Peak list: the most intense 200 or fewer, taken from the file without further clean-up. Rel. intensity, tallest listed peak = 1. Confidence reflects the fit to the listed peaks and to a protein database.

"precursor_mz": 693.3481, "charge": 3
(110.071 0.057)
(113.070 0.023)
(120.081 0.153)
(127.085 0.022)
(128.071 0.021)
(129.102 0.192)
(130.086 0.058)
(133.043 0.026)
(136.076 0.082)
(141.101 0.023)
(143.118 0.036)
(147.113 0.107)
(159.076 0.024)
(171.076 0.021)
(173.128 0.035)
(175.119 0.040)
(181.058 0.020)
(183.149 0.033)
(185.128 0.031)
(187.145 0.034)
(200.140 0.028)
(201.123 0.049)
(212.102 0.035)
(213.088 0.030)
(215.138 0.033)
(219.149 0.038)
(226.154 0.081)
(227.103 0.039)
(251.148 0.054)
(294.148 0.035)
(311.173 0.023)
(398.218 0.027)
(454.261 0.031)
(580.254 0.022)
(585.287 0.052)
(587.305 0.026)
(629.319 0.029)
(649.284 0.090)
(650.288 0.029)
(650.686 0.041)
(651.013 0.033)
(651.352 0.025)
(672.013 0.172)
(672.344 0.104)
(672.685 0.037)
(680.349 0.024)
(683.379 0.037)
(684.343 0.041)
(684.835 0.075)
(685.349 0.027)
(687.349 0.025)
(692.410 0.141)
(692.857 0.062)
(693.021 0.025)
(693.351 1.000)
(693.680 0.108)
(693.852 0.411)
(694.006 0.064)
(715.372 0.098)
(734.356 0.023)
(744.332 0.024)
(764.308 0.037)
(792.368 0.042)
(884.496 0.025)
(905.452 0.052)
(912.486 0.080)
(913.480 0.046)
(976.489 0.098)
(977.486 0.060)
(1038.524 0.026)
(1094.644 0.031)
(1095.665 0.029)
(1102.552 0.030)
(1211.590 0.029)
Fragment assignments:
y(1) +K: 147.113
y(2) +M[+15.9949]: 294.148
y(3) 2+ +E: 212.102
y(5) +PE: 649.284
y(6) +D: 764.308
y(9) +PKL: 1102.552
y(10) 2+ +A: 587.305
b(6): 792.368
b(7) +L: 905.452
b(8) +A: 976.489
b(12) 2+: 715.372
y(1)-H2O: 129.102
y(1)-NH3: 130.086
y(5)-CH4SO: 585.287
b(8)-CH4SO: 912.486
precursor-CH4SO 3+: 672.013
precursor-H2O 3+: 687.349
PKLD internal: 454.261
Imm-F: 120.081
y(5) iso1: 650.288
precursor-CH4SO 3+ iso1: 672.344
precursor-CH4SO 3+ iso2: 672.685
b(8) iso1: 977.486
Best match: [+42.0106]-M[+15.9949]FRIEGLAPKLDPEEM[+15.9949]K (99%)
Molecular formula: C91H148N22O29S2
Calculated monoisotopic mass: 2077.0224 Da
Cleavages seen: 8 of 16
Stretches of unproven order: M1-G6, P9-L11, P13-E14

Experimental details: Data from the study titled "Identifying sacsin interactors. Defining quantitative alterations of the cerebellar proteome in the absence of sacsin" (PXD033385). Species in the dataset: Homo sapiens and Mus musculus. The sample: strain: C57BL/6; material: cerebellum; genotype: Sacs knockout; extract: whole tissue lysate (8 M urea); method: Orbitrap Exploris 480. The digestion used trypsin. The method of fragmentation was HCD.